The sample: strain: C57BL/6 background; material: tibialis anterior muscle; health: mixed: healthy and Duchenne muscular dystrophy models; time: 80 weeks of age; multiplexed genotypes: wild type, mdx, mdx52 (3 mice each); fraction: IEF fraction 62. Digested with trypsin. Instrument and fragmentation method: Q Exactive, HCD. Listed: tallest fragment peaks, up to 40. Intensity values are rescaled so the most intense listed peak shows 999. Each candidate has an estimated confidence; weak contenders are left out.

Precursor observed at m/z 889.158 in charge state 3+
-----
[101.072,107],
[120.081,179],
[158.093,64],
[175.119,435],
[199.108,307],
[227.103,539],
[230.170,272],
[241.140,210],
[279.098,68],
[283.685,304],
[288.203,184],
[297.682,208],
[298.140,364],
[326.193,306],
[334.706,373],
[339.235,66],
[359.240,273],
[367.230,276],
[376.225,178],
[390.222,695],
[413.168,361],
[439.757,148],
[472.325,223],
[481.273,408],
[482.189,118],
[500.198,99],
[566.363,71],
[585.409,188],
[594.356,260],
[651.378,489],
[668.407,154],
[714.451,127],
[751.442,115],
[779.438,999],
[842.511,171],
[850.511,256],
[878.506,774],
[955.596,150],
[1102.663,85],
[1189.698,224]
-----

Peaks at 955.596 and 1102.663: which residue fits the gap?
Between the peaks lies a gap of 147.067, matching phenylalanine (F), for which the residue mass is 147.068.

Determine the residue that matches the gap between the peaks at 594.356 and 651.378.
The match is glycine (G): gap 57.022, residue mass 57.021.

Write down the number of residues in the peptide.
It has 22 residues.

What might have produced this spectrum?
(tmt)-HNLGQVPEADSVSFLQELLALR 99%

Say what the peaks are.
175.12 (y1) | 288.20 (y2) | 359.24 (y3) | 472.33 (y4) | 585.41 (y5) | 714.45 (y6) | 842.51 (y7) | 955.60 (y8) | 1102.66 (y9) | 1189.70 (y10) | 367.23 (b1) | 481.27 (b2) | 241.14 (b2++) | 594.36 (b3) | 297.68 (b3++) | 651.38 (b4) | 326.19 (b4++) | 779.44 (b5) | 390.22 (b5++) | 878.51 (b6) | 439.76 (b6++) | 158.09 (y1-NH3) | 339.24 (a1) | 566.36 (a3) | 751.44 (a5) | 850.51 (a6) | 199.11 (internal PE-CO) | 227.10 (internal PE) | 298.14 (internal PEA) | 413.17 (internal PEAD) | 500.20 (internal PEADS) | 101.07 (Q immonium) | 120.08 (F immonium) | 230.17 (tag ion)

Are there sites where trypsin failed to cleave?
No site was missed.